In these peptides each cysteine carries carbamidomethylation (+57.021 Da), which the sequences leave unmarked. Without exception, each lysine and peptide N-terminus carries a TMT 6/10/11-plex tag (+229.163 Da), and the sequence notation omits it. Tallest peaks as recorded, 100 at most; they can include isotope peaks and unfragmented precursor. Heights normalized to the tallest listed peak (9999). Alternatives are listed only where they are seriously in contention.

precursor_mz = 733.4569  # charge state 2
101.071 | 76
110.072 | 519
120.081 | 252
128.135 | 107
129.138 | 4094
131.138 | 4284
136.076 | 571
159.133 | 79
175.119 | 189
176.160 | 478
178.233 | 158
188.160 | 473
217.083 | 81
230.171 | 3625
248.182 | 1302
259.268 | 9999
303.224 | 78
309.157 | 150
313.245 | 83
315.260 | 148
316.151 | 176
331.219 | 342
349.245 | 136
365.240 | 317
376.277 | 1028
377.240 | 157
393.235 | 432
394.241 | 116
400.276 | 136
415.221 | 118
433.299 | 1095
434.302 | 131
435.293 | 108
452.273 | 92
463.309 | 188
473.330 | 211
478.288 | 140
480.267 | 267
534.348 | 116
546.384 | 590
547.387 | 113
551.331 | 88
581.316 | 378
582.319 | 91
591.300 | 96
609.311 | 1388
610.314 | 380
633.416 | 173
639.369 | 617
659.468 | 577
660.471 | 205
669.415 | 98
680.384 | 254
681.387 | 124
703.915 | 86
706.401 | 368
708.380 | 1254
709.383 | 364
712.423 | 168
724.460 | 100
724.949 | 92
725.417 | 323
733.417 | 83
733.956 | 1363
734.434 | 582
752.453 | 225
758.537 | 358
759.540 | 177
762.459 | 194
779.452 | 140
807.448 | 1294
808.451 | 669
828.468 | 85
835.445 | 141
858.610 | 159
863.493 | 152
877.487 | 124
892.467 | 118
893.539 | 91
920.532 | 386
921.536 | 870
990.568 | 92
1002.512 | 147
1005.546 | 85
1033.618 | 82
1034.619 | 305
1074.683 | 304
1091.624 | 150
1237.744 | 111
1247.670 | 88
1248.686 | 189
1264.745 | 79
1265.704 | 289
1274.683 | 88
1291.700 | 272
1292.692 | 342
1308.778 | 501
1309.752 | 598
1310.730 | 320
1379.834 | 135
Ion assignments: reporter ion 128.135, reporter ion 129.138, reporter ion 131.138, imm(Y) 136.076, cleaved tag 230.171, int. SEV 316.151, a1 365.240, y1 376.277, b1 393.235, b1 iso1 394.241, int. SEVV 415.221, y2 433.299, y2 iso1 434.302, a2 452.273, b2 480.267, y3 546.384, y3 iso1 547.387, a3 581.316, a3 iso1 582.319, b3-18 591.300, b3 609.311, b3 iso1 610.314, y4 659.468, y4 iso1 660.471, a4 680.384, a4 iso1 681.387, b4 708.380, b4 iso1 709.383, p-18^2 724.460, p-17^2 724.949, y5 758.537, y5 iso1 759.540, a5 779.452, b5 807.448, b5 iso1 808.451, b6 920.532, b7 1033.618
Hits:
#1 YSEVVLIGK: 0.99
PTMs: only the fixed ones
Theoretical neutral mass: 1464.8958 Da
Explained intensity: 50%
Backbone bonds with an ion: 8 of 8
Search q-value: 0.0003
Protein: PtsGHI operon antiterminator (glcT, O31691)
Species: Bacillus subtilis
Measured neutral mass: 1464.899 Da

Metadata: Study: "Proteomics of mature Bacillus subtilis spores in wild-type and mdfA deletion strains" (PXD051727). Sample from Bacillus subtilis PY79. The sample: strain: PY79; material: mature spores; extract: high pH reversed-phase peptide fraction; fraction: 5. Cleaved with trypsin. The instrument was Orbitrap Fusion.